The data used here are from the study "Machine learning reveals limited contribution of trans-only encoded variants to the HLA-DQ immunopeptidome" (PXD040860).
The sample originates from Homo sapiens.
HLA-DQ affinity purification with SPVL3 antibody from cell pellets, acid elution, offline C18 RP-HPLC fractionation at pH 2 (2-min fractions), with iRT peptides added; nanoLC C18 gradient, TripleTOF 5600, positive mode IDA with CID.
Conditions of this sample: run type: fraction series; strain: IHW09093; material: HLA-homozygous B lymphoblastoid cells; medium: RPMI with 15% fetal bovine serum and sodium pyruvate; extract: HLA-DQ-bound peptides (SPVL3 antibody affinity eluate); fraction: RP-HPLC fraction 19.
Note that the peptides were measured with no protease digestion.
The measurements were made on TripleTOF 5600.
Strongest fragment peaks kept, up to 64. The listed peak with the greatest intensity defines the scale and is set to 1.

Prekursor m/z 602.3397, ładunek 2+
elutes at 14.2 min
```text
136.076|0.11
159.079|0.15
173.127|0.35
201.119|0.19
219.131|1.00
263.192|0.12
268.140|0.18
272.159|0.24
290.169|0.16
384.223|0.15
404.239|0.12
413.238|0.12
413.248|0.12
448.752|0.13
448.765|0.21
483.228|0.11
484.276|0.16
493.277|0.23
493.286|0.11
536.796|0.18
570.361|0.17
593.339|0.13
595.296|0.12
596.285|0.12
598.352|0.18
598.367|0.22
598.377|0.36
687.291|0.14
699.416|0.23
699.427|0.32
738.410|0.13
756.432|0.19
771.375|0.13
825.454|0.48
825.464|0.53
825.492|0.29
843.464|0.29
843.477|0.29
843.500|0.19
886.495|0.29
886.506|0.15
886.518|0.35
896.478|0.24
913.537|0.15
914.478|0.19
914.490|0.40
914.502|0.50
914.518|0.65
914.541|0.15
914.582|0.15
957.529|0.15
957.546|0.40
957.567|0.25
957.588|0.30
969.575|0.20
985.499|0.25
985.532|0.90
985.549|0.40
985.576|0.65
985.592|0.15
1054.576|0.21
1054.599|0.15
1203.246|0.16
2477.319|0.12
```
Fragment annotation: 219.131 -> y2+ +SI | 290.169 -> y3+ +A | 384.223 -> b3+ +RQV | 598.367 -> b5+ +TI | 699.416 -> b6+ +T | 756.432 -> b7+ +G | 843.464 -> b8+ +S | 914.502 -> b9+ +A | 985.549 -> b10+ +A | 493.277 -> b10++ | 536.796 -> b11++ +S | 201.119 -> y2-H2O+ | 272.159 -> y3-H2O+ | 268.140 -> b2-NH3+ | 738.410 -> b7-H2O+ | 825.454 -> b8-H2O+ | 413.238 -> b8-H2O++ | 896.478 -> b9-H2O+ | 448.752 -> b9-H2O++ | 484.276 -> b10-H2O++ | 1054.576 -> b11-H2O+ | 886.506 -> a9+ | 957.546 -> a10+ | 593.339 -> parent-H2O++
What it could be:
1) RQVTITGSAASI, very strong, 99%
Calculated mass: 1202.6619 Da; Intensity explained: 39%; Cleavages seen: 8 of 11; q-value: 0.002; Precursor neutral mass: 1202.665 Da; Order not fixed by the main ion series: R1-V3, T4-I5